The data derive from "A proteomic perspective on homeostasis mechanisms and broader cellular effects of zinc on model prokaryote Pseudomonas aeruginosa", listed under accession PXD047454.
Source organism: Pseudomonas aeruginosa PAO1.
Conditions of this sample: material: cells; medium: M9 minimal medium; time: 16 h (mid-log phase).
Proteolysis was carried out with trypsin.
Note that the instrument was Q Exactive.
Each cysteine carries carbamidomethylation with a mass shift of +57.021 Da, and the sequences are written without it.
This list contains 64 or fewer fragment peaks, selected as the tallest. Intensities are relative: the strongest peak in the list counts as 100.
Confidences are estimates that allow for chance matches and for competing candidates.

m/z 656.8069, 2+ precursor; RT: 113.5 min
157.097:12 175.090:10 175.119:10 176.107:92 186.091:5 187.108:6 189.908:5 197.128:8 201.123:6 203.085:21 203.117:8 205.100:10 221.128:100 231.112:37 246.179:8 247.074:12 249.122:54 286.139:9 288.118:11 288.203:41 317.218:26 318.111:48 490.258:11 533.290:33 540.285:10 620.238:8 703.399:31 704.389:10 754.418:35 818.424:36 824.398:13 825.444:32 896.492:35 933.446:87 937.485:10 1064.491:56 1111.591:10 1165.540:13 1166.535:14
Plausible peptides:
#1 FTMDDGLSEAVK [secure, 99%]
Mods: none
Elemental formula: C56H89N13O21S
Calculated mass: 1311.6017 Da
Precursor error: -1.8 ppm
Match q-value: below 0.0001
Source protein: Valine--tRNA ligase (valS, Q9HXH0)
Protein positions: 140-151
Organism: Pseudomonas aeruginosa
Residues the ladder does not order: G6-L7, S8-E9, V11-K12
Fragment annotation: 221.128 is a2, 933.446 is y9, 1064.491 is y10, 249.122 is b2, 231.112 is b2-H2O, 818.424 is y8, 533.290 is y5, 703.399 is y7, 317.218 is y3, 1166.535 is y11 isotope, 1165.540 is y11, 247.074 is internal-MD, 288.118 is internal-SEA, 286.139 is internal-DGL, 246.179 is y2, 201.123 is internal-LS